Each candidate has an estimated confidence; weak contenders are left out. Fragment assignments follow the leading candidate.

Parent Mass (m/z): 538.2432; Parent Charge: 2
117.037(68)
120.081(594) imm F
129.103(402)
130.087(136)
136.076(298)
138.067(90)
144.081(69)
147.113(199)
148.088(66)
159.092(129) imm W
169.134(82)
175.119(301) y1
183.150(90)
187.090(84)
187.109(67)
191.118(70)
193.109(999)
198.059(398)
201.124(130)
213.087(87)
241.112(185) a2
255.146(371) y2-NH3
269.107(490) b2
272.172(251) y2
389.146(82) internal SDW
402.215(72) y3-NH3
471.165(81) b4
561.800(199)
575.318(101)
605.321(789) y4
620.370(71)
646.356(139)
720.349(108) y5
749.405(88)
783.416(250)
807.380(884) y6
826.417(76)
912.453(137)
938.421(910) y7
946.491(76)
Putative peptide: HMSDWFPR
Conf.: near certain
Runners-up: none
Formula: C49H66N14O12S
Cleavages seen: 6 of 7
Source protein: p50 protein (693016, Q17233)
Organism: Bombyx mori
Precursor neutral mass: 1074.472 Da
Order not shown by the fragments: W5-F6

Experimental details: The sample was taken from Bombyx mori. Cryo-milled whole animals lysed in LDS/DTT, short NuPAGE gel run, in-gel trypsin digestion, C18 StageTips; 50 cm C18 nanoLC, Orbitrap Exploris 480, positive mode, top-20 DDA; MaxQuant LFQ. Sample conditions: material: whole animal; time: pupa, day 3 post-pupation; stage: pupa. Enzyme: trypsin. MS instrument: Orbitrap Exploris 480 | fragmentation: HCD.